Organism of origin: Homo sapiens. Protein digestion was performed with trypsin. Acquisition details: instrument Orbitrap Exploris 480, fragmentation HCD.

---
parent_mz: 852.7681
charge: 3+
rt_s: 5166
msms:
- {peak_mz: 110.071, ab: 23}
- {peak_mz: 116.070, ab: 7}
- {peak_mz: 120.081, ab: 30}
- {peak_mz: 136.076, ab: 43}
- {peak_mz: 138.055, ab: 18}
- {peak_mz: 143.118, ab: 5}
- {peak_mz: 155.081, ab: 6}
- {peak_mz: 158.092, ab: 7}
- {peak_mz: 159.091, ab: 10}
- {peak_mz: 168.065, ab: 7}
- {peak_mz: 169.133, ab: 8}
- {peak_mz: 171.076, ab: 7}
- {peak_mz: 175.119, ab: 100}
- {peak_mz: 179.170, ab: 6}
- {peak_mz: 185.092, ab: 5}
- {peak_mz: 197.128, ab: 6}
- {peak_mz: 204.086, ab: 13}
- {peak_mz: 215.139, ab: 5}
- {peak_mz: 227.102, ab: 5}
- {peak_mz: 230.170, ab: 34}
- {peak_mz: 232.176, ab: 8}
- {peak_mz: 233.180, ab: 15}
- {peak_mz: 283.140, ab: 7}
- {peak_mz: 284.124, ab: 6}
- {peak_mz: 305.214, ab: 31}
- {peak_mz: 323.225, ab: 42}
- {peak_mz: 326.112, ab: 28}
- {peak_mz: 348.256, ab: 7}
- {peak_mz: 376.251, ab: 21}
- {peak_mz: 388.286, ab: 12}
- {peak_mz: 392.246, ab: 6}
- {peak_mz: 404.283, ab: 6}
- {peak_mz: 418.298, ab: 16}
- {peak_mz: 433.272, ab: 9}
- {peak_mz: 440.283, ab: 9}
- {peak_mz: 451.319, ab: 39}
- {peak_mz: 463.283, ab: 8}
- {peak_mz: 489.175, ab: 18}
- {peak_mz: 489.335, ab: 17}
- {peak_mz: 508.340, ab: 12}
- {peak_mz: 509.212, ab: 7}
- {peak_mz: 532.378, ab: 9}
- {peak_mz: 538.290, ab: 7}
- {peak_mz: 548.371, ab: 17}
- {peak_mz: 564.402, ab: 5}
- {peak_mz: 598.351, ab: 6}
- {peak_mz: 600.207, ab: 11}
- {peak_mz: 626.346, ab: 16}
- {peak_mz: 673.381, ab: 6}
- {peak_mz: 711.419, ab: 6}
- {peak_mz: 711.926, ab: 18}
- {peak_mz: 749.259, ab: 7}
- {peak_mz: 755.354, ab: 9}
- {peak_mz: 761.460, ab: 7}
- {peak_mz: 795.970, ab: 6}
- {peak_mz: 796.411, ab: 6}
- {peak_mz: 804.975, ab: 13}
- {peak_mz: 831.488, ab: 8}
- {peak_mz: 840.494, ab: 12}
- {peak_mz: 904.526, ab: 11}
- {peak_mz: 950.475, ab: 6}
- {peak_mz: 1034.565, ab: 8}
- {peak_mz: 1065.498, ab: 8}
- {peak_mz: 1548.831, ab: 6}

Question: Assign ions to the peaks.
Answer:
* 175.119 = y1
* 326.112 = y2
* 489.175 = y3
* 749.259 = y5
* 418.298 = b1
* 711.926 = b7++
* 761.460 = b8++
* 804.975 = b9++
* 840.494 = b10++
* 904.526 = b11++
* 1034.565 = b13++
* 158.092 = y1-NH3
* 600.207 = y4-H2O
* 795.970 = b9-H2O++
* 831.488 = b10-H2O++
* 136.076 = imm. Y
* 305.214 = whole tag

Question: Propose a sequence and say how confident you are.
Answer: [+304.2071]-IQK[+304.2071]LESDVSAQMEYC[+47.9847]R
Chance of being right: 90%
Also possible: none close

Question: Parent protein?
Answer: Fibrinogen beta chain (FGB, P02675), residues 209 to 224.